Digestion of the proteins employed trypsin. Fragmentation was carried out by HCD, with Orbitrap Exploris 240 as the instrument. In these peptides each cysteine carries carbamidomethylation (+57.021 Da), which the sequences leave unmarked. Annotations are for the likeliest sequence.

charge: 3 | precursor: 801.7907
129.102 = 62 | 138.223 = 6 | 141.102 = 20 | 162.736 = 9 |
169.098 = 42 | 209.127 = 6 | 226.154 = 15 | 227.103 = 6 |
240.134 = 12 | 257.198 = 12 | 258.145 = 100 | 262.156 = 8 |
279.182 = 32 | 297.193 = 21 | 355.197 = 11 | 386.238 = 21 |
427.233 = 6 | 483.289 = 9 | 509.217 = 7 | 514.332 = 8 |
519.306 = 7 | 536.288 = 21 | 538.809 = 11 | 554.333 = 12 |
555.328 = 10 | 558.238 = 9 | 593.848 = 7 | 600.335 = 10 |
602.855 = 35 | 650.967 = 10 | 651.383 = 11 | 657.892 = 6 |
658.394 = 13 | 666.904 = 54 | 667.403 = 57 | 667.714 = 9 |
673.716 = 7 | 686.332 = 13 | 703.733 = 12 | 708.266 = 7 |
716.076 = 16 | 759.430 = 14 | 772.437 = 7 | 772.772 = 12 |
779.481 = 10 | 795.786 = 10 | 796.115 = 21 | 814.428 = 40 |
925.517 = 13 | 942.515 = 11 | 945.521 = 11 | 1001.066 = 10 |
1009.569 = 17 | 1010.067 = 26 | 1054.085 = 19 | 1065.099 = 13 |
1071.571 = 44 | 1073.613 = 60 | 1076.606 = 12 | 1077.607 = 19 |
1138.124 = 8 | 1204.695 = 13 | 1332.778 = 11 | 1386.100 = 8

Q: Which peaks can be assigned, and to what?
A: y_3 +PAA (258.145), y_4 +K (386.238), y_5 +K (514.332), y_10 (1071.571), y_10^2 (536.288), y_11^2 +K (600.335), y_19^2 (1054.085), y_21^2 +PA (1138.124), b_2 +KP (226.154), b_3 +A (297.193), b_6 +PEK (651.383), b_7 +K (779.481), b_10 +PAE (1076.606), b_10^2 (538.809), b_11 +K (1204.695), b_11^2 (602.855), b_12 +K (1332.778), b_12^2 (666.904), b_17^2 (945.521), b_18^2 +K (1009.569), b_19^2 +K (1073.613), y_3-18 (240.134), b_2-17 (209.127), b_3-18 (279.182), b_11-18^2 (593.848), b_12-18^2 (657.892), b_12-17^2 (658.394), b_18-17^2 (1001.066), b_19-17^2 (1065.099), precursor-18^3 (795.786), precursor-17^3 (796.115), internal-PA-28 (141.102), internal-PA (169.098), internal-PE (227.103), internal-KK (257.198), internal-PEK (355.197), internal-PEKK (483.289), internal-PAEKK (554.333), internal-PTTEE (558.238), internal-PTTEEK (686.332), b_12^2 isotope (667.403), b_18^2 isotope (1010.067)

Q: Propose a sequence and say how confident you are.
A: KPAPEKKPAEKKPTTEEKKPAA - 99%